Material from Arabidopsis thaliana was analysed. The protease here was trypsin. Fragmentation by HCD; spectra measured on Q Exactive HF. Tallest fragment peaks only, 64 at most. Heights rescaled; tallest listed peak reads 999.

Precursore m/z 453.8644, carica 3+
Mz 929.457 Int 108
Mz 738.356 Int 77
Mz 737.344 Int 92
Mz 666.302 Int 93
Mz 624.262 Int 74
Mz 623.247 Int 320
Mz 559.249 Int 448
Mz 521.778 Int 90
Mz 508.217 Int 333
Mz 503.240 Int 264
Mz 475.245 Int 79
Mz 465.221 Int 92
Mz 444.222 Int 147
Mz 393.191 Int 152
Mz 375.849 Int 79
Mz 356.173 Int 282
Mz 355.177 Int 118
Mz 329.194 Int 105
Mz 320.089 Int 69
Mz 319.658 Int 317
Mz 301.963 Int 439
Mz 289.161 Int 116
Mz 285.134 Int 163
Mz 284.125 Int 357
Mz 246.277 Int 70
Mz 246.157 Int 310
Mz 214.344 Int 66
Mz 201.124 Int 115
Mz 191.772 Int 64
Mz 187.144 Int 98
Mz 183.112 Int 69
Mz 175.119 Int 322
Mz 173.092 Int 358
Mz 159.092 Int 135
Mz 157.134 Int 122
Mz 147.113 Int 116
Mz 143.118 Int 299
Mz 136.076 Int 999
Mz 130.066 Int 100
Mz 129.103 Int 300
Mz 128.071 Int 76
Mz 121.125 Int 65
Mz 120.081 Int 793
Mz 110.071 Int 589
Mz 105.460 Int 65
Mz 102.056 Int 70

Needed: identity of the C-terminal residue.
R, that is, arginine.

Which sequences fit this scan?
AFHFYADDM(+15.99)AR
Assignment confidence: firm, 99%

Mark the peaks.
| m/z | ion |
|---|---|
| 175.119 | y1 |
| 246.157 | y2 |
| 393.191 | y3 |
| 508.217 | y4 |
| 623.247 | y5 |
| 356.173 | b3 |
| 503.240 | b4 |
| 666.302 | b5 |
| 737.344 | b6 |
| 329.194 | y3-CH4SO |
| 444.222 | y4-CH4SO |
| 559.249 | y5-CH4SO |
| 475.245 | a4 |
| 285.134 | internal FH |
| 110.071 | imm. H |
| 120.081 | imm. F |
| 136.076 | imm. Y |

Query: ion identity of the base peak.
The peak at m/z 136.076 belongs to imm. Y, i.e. the immonium ion of tyrosine.